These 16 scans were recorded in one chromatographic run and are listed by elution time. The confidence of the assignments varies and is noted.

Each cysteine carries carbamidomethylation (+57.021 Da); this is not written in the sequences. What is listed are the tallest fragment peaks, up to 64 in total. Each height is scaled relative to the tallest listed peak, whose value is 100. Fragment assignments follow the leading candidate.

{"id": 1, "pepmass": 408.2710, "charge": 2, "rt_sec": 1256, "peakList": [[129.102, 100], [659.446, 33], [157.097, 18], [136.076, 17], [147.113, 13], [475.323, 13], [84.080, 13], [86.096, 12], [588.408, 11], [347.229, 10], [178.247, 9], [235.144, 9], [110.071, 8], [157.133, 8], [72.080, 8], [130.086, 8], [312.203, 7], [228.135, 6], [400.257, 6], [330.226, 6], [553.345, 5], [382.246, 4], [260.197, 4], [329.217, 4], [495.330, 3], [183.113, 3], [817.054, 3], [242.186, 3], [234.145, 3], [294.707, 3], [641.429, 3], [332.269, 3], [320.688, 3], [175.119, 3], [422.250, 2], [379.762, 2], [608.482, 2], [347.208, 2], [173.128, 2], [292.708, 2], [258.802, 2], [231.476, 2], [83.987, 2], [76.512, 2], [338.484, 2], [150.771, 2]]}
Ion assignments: y1 (147.113), y2 (260.197), y3 (347.229), y4 (475.323), y5 (588.408), y5^2 (294.707), y6 (659.446), y6^2 (330.226), y7^2 (379.762), b2 (157.097), b3 (228.135), y1-NH3 (130.086), y2-H2O (242.186), y3-H2O (329.217), y6-H2O (641.429), a2 (129.102), AIKS internal (400.257), immonium V (72.080), immonium K-NH3 (84.080), immonium L/I (86.096)
Candidates, best first:
- GVAIKSIK, almost certain
Elemental formula: C37H70N10O10 | Calculated mass: 814.5276 Da | Residues the ladder does not order: none

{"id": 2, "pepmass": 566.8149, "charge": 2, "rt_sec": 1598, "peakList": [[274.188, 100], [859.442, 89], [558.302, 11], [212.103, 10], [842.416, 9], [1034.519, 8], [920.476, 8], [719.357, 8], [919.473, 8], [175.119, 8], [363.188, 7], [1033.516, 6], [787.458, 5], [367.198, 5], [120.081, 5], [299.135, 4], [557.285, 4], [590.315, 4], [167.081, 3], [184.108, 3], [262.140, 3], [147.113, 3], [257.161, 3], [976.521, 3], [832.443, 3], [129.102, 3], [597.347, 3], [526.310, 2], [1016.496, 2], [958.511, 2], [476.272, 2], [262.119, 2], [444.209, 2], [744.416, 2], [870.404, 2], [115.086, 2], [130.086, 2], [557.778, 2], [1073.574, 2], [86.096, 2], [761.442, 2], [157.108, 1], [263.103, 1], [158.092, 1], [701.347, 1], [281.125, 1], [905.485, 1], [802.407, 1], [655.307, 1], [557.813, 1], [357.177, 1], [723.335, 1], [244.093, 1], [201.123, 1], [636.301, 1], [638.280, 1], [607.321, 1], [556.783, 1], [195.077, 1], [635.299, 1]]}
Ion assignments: y1 (175.119), y2 (274.188), y5 (607.321), y8 (905.485), y9 (976.521), b5 (526.310), b6 (597.347), b7 (744.416), b8 (859.442), b9 (958.511), y1-H2O (157.108), y1-NH3 (158.092), y2-NH3 (257.161), b8-NH3 (842.416), precursor-H2O^2 (557.813), precursor-NH3^2 (558.302), FD internal (263.103), immonium L/I (86.096), immonium F (120.081)
Candidates, best first:
- RANAIAFDVR, almost certain
Elemental formula: C49H81N17O14 | Calculated mass: 1131.6149 Da | Residues the ladder does not order: N3-I5

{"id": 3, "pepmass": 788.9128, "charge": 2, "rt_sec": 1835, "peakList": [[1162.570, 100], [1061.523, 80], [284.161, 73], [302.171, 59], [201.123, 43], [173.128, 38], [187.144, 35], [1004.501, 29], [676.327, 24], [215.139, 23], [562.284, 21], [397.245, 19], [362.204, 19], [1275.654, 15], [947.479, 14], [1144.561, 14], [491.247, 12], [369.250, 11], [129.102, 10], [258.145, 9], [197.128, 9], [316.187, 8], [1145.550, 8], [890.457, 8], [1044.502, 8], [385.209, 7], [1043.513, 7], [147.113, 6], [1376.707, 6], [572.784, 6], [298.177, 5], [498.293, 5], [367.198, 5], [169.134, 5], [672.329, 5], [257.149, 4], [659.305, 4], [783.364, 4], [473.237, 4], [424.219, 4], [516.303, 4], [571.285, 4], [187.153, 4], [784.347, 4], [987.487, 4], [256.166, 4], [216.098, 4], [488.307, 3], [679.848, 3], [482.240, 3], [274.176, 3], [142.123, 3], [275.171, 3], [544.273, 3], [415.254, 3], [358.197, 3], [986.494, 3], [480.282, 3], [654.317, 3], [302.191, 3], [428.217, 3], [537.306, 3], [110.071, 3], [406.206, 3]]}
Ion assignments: y1 (147.113), y2 (275.171), y3 (362.204), y4 (491.247), y5 (562.284), y6 (676.327), y8 (890.457), y9 (947.479), y10 (1004.501), y11 (1061.523), y12 (1162.570), y13 (1275.654), y14 (1376.707), b2 (201.123), b3 (302.171), b4 (415.254), b5 (516.303), y1-H2O (129.102), y2-NH3 (258.145), y4-H2O (473.237), y5-H2O (544.273), y6-NH3 (659.305), y10-H2O (986.494), y11-H2O (1043.513), y11-NH3 (1044.502), y12-H2O (1144.561), y12-NH3 (1145.550), y12-H2O^2 (572.784), y14-H2O^2 (679.848), b3-H2O (284.161), b4-H2O (397.245), b5-H2O (498.293), a2 (173.128), a3 (274.176), a5 (488.307), LT-CO internal (187.144), LT-H2O internal (197.128), LT internal (215.139), SQ internal (216.098), TIT-H2O internal (298.177), TIT internal (316.187), LNAE internal (428.217)
Candidates, best first:
- SLTITGGGTLNAESQK, almost certain
Elemental formula: C65H113N19O26 | Calculated mass: 1575.8104 Da | Residues the ladder does not order: S1-L2, T9-L10

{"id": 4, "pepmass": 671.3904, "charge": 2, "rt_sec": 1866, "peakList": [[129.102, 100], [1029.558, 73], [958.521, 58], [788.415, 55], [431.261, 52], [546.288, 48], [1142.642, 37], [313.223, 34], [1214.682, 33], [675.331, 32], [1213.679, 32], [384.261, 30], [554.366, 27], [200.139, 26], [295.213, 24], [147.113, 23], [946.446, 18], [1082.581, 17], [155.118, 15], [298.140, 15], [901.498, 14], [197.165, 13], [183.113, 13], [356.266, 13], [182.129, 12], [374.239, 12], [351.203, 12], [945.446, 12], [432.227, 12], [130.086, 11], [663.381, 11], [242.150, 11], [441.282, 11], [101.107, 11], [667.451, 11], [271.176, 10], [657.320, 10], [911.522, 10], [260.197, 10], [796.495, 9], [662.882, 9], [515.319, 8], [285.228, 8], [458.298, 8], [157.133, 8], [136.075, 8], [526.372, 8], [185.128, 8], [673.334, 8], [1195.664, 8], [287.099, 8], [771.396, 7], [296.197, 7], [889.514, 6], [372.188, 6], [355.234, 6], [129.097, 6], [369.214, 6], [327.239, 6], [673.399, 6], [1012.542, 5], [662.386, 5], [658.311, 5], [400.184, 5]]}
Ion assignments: y1 (147.113), y4 (431.261), y9 (958.521), y10 (1029.558), b2 (185.128), b3 (313.223), b4 (384.261), b9 (911.522), b12 (1195.664), y1-H2O (129.102), y1-NH3 (130.086), b3-H2O (295.213), b3-NH3 (296.197), a2 (157.133), a3 (285.228), a4 (356.266), precursor-H2O^2 (662.386), precursor-NH3^2 (662.882), KAA internal (271.176), immonium K (101.107), precursor-NH3^2 M+1 (663.381)
Candidates, best first:
- ALKAAIDDLLNGK, highly likely
Elemental formula: C59H104N16O19 | Calculated mass: 1340.7664 Da | Residues the ladder does not order: A1-L2, A5-L9, L10-G12

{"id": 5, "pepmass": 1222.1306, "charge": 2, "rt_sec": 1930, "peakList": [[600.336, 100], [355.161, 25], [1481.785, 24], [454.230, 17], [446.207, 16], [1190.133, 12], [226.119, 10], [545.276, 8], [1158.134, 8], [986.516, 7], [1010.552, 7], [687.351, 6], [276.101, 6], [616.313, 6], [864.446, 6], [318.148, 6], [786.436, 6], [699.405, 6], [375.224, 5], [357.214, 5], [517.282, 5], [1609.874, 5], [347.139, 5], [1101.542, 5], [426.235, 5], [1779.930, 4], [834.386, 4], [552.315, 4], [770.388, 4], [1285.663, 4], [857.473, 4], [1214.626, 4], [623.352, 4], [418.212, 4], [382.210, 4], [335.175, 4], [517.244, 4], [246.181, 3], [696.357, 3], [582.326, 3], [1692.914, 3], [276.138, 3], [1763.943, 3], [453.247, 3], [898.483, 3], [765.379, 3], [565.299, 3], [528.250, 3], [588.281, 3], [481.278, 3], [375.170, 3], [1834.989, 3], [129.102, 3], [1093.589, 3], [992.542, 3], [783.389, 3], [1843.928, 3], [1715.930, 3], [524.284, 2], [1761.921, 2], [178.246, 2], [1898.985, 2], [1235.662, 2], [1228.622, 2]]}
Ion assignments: y2 (246.181), y3 (375.224), y5 (600.336), y6 (699.405), y7 (786.436), y8 (857.473), y9 (986.516), y10 (1101.542), y11 (1214.626), y12 (1285.663), y14 (1481.785), y15 (1609.874), y18 (1898.985), b3 (318.148), b4 (446.207), b5 (545.276), b6 (616.313), b7 (687.351), b8 (834.386), b18 (1843.928), y1-H2O (129.102), y3-H2O (357.214), y5-H2O (582.326), y16-CH4SO (1692.914), y18-CH4SO (1834.989), b4-CH4SO (382.210), b5-CH4SO (481.278), b5-NH3 (528.250), b6-CH4SO (552.315), b7-CH4SO (623.352), b8-CH4SO (770.388), b9-CH4SO (898.483), b18-CH4SO (1779.930), a4 (418.212), a5 (517.282), precursor-CH4SO^2 (1190.133), PQ internal (226.119), M(ox)Q internal (276.101), M(ox)K internal (276.138), AM(ox)Q internal (347.139), PQE internal (355.161), M(ox)QV internal (375.170), VPQE internal (454.230)
Candidates, best first:
- VAM(ox)QVAAM(ox)KPVALDEASVPQEVK, almost certain
Elemental formula: C105H179N27O35S2 | Calculated mass: 2442.2498 Da | Residues the ladder does not order: V1-M3, P10-V11, P19-Q20, V22-K23

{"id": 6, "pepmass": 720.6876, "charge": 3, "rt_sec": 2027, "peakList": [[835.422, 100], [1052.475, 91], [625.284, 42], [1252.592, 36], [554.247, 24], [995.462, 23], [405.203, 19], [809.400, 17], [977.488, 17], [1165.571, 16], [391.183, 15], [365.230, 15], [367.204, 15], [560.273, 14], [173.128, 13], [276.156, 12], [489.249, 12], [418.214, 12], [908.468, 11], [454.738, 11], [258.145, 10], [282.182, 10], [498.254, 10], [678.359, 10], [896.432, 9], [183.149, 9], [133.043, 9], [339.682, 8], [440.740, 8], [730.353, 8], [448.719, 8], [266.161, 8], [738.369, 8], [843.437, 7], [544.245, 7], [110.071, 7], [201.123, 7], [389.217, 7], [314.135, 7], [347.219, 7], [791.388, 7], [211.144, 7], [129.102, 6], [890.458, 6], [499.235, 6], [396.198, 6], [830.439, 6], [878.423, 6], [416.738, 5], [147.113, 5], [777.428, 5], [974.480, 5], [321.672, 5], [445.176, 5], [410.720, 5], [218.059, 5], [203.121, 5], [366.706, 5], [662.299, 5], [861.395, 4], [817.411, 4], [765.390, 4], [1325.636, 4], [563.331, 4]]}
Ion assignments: y1 (147.113), y2 (276.156), y3 (391.183), y4 (554.247), y5 (625.284), y6 (738.369), y7 (835.422), y7^2 (418.214), y9 (1052.475), y11 (1252.592), b2 (266.161), b3 (365.230), b5 (563.331), b6 (678.359), b6^2 (339.682), b7 (809.400), b7^2 (405.203), b8 (908.468), b8^2 (454.738), b9^2 (498.254), b12 (1325.636), y1-H2O (129.102), y2-H2O (258.145), y7-H2O (817.411), b3-H2O (347.219), b7-H2O (791.388), b7-H2O^2 (396.198), b8-H2O (890.458), b9-H2O (977.488), b9-H2O^2 (489.249), SI-CO internal (173.128), PI-CO internal (183.149), SI internal (201.123), PI internal (211.144), GC internal (218.059), PIA internal (282.182), PTD internal (314.135), PTDM internal (445.176), PTDMV internal (544.245), PIAYD internal (560.273), immonium H (110.071), immonium C(cam) (133.043)
Candidates, best first:
- HKVPTDMVSIGCPIAYDEK, almost certain
Elemental formula: C94H150N24O30S2 | Calculated mass: 2159.0391 Da | Residues the ladder does not order: H1-K2, P4-T5, G11-C12

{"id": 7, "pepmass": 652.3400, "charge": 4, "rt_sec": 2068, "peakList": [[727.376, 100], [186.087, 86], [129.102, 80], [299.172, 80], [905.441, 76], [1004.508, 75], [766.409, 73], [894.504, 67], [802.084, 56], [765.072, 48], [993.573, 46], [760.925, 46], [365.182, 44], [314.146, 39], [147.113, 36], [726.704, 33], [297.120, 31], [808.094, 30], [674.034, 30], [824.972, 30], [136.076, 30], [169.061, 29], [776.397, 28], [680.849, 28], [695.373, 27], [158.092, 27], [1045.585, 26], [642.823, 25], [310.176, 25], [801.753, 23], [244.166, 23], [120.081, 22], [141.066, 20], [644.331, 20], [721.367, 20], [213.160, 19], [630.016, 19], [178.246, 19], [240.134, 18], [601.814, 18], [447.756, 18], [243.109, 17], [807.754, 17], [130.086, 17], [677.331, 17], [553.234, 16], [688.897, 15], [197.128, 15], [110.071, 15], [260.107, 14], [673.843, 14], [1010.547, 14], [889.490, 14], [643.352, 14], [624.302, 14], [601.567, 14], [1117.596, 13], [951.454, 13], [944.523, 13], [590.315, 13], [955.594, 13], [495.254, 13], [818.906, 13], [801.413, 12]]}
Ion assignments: y1 (147.113), y2 (310.176), y4 (495.254), y6 (695.373), y7 (766.409), y8 (894.504), y8^2 (447.756), y9 (993.573), y13^2 (688.897), y15^2 (760.925), y16^2 (824.972), y19^2 (1010.547), y19^3 (674.034), y20^3 (727.376), y21^3 (765.072), y22^3 (807.754), b2 (186.087), b3 (314.146), y1-H2O (129.102), y1-NH3 (130.086), y18-NH3^2 (944.523), b2-NH3 (169.061), b3-NH3 (297.120), a2 (158.092), NQ internal (243.109), LNA internal (299.172), immonium Y (136.076), y22^3 M+1 (808.094)
Candidates, best first:
- ANQLCDQQKGSVANVVKASLNAYK, almost certain
Elemental formula: C110H184N34O37S | Calculated mass: 2605.3282 Da | Residues the ladder does not order: A1-N2, D6-Q8, G10-S11, V12-V15, S19-L20, N21-A22

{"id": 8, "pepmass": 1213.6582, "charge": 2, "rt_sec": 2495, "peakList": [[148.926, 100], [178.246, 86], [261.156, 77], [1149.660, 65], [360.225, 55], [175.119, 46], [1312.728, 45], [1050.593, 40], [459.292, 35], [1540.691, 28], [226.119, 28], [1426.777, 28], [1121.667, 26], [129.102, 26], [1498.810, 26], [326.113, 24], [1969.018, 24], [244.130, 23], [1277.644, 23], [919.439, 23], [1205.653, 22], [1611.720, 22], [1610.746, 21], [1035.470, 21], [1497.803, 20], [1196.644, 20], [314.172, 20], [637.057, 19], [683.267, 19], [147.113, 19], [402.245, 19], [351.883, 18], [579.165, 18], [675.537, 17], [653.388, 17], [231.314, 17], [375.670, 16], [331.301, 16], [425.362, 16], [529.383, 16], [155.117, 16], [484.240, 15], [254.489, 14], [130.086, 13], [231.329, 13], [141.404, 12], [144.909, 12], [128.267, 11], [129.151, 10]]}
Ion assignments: y1 (147.113), y2 (261.156), y3 (360.225), y4 (459.292), y13 (1277.644), b3 (314.172), b9 (1050.593), b10 (1149.660), b11 (1312.728), b12 (1426.777), b13 (1497.803), y1-H2O (129.102), y1-NH3 (130.086), y2-NH3 (244.130), a10 (1121.667), b13 M+1 (1498.810)
Candidates, best first:
- AIEEPLRQIVYNAGGEGAVVVNK, highly likely
Elemental formula: C107H176N30O34 | Calculated mass: 2425.2965 Da | Residues the ladder does not order: A1-E3, E4-I9, G14-V19

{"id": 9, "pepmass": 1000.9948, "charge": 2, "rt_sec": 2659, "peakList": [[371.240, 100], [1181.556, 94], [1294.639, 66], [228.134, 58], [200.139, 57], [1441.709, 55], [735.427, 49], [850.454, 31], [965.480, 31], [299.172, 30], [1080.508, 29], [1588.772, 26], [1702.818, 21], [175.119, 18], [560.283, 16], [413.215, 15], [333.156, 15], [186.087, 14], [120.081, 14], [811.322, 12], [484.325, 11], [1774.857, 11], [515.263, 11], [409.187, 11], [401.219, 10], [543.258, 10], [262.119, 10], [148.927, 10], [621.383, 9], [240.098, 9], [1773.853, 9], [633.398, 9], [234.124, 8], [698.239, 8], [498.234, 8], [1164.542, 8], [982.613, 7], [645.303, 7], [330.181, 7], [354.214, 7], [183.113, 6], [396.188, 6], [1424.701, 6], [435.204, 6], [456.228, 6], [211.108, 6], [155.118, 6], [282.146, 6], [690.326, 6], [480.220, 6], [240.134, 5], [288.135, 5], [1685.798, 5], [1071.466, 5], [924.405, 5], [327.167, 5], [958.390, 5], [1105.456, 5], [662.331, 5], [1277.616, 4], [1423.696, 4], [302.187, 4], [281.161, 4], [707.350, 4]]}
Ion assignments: y1 (175.119), y3 (371.240), y4 (484.325), y5 (621.383), y6 (735.427), y7 (850.454), y8 (965.480), y9 (1080.508), y10 (1181.556), y11 (1294.639), y12 (1441.709), y13 (1588.772), y14 (1702.818), y15 (1773.853), b2 (228.134), b3 (299.172), b4 (413.215), b5 (560.283), b6 (707.350), y3-NH3 (354.214), y11-NH3 (1277.616), y12-H2O (1423.696), y14-NH3 (1685.798), b2-NH3 (211.108), b3-H2O (281.161), b3-NH3 (282.146), b4-NH3 (396.188), b5-NH3 (543.258), b6-NH3 (690.326), a2 (200.139), AN internal (186.087), NF-CO internal (234.124), NF internal (262.119), ANF internal (333.156), NFF internal (409.187), DNHI internal (480.220), immonium F (120.081), y12-H2O M+1 (1424.701), y15 M+1 (1774.857)
Candidates, best first:
- NLANFFITDDDNHIPVR, almost certain
Elemental formula: C89H133N25O28 | Calculated mass: 1999.9752 Da | Residues the ladder does not order: N1-L2, P15-V16

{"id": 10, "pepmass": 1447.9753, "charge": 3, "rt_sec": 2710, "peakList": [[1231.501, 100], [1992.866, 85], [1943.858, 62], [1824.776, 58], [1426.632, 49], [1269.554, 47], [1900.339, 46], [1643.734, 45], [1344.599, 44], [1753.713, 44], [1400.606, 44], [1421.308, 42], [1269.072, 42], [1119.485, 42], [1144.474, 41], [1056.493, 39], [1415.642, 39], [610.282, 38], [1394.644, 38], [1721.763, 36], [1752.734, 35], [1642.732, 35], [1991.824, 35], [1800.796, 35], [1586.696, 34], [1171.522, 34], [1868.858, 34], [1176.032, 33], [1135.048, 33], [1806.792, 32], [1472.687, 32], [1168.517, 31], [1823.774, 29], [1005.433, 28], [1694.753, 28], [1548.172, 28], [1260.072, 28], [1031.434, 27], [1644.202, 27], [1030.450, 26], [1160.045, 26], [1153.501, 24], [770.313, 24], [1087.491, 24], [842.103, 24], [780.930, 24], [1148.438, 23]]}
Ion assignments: y5 (610.282), y6 (770.313), y9 (1144.474), y10 (1231.501), y11 (1344.599), y14 (1752.734), y15 (1823.774), y19^2 (1119.485), y20^2 (1176.032), y21^2 (1269.072), y27^2 (1643.734), y30^2 (1800.796), b11 (1056.493), b12 (1171.522), b14 (1400.606), b16 (1642.732), b23^2 (1260.072), y12-CH4SO (1394.644), y17-NH3 (1991.824), y19-CH4SO^2 (1087.491), b12-H2O (1153.501), b31-NH3^2 (1721.763), y15 M+1 (1824.776)
Candidates, best first:
- VGANDSPTSQVDNDNKYWITQGQAM(ox)FNLSNM(ox)LCGYNEK, highly likely
Elemental formula: C183H277N51O66S3 | Calculated mass: 4340.9049 Da | Residues the ladder does not order: V1-T8, S9-V11, N13-D14, N15-K16, T20-Q23, M25-N27, N30-L32, G34-K38

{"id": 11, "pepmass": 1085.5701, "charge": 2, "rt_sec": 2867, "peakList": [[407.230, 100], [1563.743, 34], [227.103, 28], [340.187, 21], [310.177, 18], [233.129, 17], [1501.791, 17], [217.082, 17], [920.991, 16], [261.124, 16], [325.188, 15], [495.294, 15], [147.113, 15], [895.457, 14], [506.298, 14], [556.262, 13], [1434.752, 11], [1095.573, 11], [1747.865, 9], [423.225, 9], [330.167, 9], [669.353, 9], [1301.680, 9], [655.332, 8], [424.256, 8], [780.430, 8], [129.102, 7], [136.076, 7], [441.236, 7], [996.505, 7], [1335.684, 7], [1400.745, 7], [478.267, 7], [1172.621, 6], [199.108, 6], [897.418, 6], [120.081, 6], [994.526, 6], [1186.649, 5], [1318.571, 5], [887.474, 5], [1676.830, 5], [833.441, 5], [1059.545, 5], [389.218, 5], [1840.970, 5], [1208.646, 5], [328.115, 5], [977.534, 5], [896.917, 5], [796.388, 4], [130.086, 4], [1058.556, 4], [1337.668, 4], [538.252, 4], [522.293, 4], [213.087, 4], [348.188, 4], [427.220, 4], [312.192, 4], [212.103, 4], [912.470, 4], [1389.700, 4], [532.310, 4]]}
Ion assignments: y1 (147.113), y2 (310.177), y3 (407.230), y4 (506.298), y8 (1058.556), y9 (1186.649), y10 (1301.680), y11 (1400.745), y15 (1840.970), y15^2 (920.991), y16^2 (977.534), b2 (217.082), b3 (330.167), b4 (427.220), b5 (556.262), b6 (669.353), b13 (1501.791), y1-H2O (129.102), y1-NH3 (130.086), y3-H2O (389.218), b5-H2O (538.252), PE-CO internal (199.108), PE internal (227.103), PY-CO internal (233.129), PY internal (261.124), LPE internal (340.187), PEIT internal (441.236), PEITVD internal (655.332), immonium F (120.081), immonium Y (136.076)
Candidates, best first:
- TDLPEITVDKEFLYVPYK, almost certain
Elemental formula: C103H156N20O31 | Calculated mass: 2169.1245 Da | Residues the ladder does not order: T1-D2, E11-L13

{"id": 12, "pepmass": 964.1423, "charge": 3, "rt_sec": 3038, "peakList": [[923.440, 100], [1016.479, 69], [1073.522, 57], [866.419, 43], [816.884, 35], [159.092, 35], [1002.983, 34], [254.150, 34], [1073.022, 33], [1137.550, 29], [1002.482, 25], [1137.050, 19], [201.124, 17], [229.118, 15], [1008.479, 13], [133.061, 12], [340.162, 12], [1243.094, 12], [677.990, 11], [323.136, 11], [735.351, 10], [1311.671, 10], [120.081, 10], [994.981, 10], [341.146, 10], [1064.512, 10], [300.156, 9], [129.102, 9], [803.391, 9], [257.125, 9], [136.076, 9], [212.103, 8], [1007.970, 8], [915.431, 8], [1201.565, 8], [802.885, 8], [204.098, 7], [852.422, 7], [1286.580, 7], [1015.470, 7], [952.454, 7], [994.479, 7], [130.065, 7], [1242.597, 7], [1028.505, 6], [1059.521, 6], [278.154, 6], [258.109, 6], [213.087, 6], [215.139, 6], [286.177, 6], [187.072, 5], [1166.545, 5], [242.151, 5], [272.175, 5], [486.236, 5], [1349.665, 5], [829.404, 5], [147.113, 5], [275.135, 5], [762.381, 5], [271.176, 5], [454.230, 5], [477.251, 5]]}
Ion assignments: y1 (147.113), y4 (477.251), y9 (1015.470), y12 (1286.580), y19^2 (1028.505), y1-H2O (129.102), y23-H2O^2 (1242.597), y23-NH3^2 (1243.094), immonium F (120.081)
Candidates, best first:
- VAFASVM(ox)LPFALNVQDGVHTNADGLCK, about even

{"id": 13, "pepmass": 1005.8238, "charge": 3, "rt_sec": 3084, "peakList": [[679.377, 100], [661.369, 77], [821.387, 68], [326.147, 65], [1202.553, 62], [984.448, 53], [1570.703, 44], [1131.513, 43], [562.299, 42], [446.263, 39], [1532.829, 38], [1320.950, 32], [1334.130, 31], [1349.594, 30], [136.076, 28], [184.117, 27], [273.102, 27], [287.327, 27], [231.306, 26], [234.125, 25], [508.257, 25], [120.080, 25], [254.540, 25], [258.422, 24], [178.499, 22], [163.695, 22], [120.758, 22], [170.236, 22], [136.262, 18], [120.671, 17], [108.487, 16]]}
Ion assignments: y4 (446.263), y7 (821.387), y8 (984.448), y9 (1131.513), y10 (1202.553), b6 (679.377), b5-H2O (562.299), b6-H2O (661.369), PNN internal (326.147), immonium F (120.080), immonium Y (136.076)
Candidates, best first:
- LHEVTVPNNITDLGYFAFYNCTGLEK, highly likely
Elemental formula: C137H203N33O42S | Calculated mass: 3014.4484 Da | Residues the ladder does not order: L1-V6, P7-F16, N20-T22, G23-K26

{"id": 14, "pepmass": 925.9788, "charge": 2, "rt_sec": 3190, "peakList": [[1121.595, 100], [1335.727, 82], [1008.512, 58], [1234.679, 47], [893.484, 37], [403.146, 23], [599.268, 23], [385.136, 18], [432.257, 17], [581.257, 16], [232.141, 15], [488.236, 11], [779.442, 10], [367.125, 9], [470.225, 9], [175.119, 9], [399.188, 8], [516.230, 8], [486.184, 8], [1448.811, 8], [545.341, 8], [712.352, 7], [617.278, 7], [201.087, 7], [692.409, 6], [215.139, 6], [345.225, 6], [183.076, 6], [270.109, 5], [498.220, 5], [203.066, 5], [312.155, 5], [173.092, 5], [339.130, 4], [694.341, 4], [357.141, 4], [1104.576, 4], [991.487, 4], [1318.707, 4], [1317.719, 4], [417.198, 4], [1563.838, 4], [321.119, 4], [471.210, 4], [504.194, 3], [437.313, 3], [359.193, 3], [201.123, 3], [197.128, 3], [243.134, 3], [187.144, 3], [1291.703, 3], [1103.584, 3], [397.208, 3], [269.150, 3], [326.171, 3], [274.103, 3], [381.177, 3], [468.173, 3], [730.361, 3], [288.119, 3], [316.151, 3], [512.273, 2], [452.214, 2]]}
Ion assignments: y1 (175.119), y2 (232.141), y3 (345.225), y4 (432.257), y5 (545.341), y6 (692.409), y7 (779.442), y8 (893.484), y9 (1008.512), y10 (1121.595), y11 (1234.679), y12 (1335.727), y13 (1448.811), y14 (1563.838), b2 (201.087), b3 (288.119), b4 (403.146), b5 (516.230), b6 (617.278), b7 (730.361), y9-NH3 (991.487), y10-H2O (1103.584), y10-NH3 (1104.576), y12-H2O (1317.719), y12-NH3 (1318.707), b2-H2O (183.076), b3-H2O (270.109), b4-H2O (385.136), b5-H2O (498.220), b6-H2O (599.268), b7-H2O (712.352), a2 (173.092), a5 (488.236), IT-CO internal (187.144), IT-H2O internal (197.128), LS internal (201.123), SD internal (203.066), IT internal (215.139), ASD internal (274.103), SDI internal (316.151), SDIT internal (417.198)
Candidates, best first:
- EASDITIIDNSFLSIGR, almost certain
Elemental formula: C80H131N21O29 | Calculated mass: 1849.9422 Da | Residues the ladder does not order: E1-A2

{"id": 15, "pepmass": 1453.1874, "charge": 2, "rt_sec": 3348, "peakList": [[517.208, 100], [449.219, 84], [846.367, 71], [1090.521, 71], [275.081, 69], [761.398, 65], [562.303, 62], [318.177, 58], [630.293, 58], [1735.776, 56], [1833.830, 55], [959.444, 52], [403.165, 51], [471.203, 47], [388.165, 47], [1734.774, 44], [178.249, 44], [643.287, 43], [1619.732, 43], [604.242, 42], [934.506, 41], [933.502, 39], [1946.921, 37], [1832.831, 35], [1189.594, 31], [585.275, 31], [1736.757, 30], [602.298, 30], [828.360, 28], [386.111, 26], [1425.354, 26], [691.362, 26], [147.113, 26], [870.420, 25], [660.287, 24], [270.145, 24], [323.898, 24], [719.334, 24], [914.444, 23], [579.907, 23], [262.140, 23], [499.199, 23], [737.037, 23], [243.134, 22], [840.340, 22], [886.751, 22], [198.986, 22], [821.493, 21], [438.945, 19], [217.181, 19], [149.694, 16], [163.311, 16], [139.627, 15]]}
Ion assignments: y1 (147.113), y3 (318.177), y15 (1619.732), y16 (1734.774), y17 (1833.830), y18 (1946.921), b2 (243.134), b3 (403.165), b4 (517.208), b5 (630.293), b7 (846.367), b8 (959.444), b4-H2O (499.199), b7-H2O (828.360), a5 (602.298), CNI internal (388.165), y16 M+1 (1735.776)
Candidates, best first:
- IECNITDIIVDGDQEVAEQAQVM(ox)GNK, highly likely
Elemental formula: C119H197N33O47S2 | Calculated mass: 2904.3481 Da | Residues the ladder does not order: I1-E2, T6-D7, G12-M23, G24-N25

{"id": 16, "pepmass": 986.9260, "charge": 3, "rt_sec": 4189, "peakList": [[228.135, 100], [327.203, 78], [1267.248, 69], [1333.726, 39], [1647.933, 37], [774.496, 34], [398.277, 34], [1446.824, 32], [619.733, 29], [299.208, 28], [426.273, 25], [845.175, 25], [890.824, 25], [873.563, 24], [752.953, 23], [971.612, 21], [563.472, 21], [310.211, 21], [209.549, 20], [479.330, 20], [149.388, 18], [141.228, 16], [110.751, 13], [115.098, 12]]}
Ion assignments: y11 (1333.726), y12 (1446.824), y22^2 (1267.248), b3 (228.135), b4 (327.203), b5 (426.273), a4 (299.208), a5 (398.277), PVI internal (310.211)
Candidates, best first:
- GGIVVPVIHTLLLTVLAM(ox)SIERWLALK, about even

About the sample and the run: Material from Prevotella intermedia ATCC 25611 = DSM 20706 was analysed. Experimental condition: strain: ATCC 25611. The proteins were cleaved with trypsin. The mass spectrometer was Orbitrap Fusion Lumos.